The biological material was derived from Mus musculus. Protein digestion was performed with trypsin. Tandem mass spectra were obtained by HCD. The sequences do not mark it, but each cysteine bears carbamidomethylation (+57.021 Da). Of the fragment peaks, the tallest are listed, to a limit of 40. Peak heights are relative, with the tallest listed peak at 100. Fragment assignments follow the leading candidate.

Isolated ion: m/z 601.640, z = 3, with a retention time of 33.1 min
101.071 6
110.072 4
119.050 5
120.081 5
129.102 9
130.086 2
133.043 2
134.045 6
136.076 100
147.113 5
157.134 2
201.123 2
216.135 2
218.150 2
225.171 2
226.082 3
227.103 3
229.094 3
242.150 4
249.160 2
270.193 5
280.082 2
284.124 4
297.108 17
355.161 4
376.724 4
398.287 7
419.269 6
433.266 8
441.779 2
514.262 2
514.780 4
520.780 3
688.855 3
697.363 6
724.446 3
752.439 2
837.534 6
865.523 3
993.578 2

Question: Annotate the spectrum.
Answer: 101.07 immonium Q, 134.05 y1, 136.08 immonium Y, 227.10 PE internal, 229.09 NN internal, 242.15 IQ internal, 270.19 b2, 284.12 PEG internal, 297.11 y2, 355.16 PEGA internal, 376.72 b7^2, 398.29 b3, 433.27 b8^2, 688.86 b13-NH3^2, 697.36 b13^2, 724.45 a7, 752.44 b7, 837.53 a8, 865.52 b8, 993.58 b9

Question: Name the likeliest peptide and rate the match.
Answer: RIKPEGAIQNNDGLYD
P(correct): 99%